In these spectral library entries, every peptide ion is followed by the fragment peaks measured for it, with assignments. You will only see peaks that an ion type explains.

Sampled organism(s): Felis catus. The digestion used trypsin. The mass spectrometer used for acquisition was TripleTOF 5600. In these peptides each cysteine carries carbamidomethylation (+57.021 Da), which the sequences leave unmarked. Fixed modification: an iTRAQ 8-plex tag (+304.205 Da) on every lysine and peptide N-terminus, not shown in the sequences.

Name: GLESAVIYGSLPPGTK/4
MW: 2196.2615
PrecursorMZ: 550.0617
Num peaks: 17
136.075 68 immonium Y
305.202 21 y3++
362.227 90 b1
447.320 20 a2
451.319 100 y1
475.311 46 b2
576.354 19 a3
604.345 45 b3
609.382 24 y3
673.382 22 b4-H2O
688.419 23 y4-H2O
691.386 41 b4
706.430 36 y4
744.416 23 b5-H2O
762.428 53 b5
803.482 27 y5
861.496 37 b6
How sure: fairly confident

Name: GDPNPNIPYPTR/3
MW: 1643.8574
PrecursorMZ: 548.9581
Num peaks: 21
136.077 5 immonium Y
158.092 5 y1-NH3
175.120 12 y1
184.107 8 int(PN-CO)
199.110 6 int(PT)
212.103 38 int(PN)
259.141 6 y2-NH3
261.122 7 int(PY)
356.195 31 y3-NH3
362.231 20 b1
373.221 25 y3
477.260 82 b2
536.284 13 y4
574.323 7 b3
616.311 5 y5-NH3
633.336 100 y5
660.358 5 a4
688.355 41 b4
746.423 6 y6
860.454 5 y7
957.532 8 y8
How sure: confident